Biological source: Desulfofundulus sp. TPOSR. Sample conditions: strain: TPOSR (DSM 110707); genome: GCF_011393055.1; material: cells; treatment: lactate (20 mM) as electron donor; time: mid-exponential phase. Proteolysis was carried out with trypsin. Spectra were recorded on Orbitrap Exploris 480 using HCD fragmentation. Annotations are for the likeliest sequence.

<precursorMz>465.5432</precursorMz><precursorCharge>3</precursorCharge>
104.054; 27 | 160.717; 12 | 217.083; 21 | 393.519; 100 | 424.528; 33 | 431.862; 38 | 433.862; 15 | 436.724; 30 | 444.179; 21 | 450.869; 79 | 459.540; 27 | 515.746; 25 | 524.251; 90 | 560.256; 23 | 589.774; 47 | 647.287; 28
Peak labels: none
Interpretation: unknown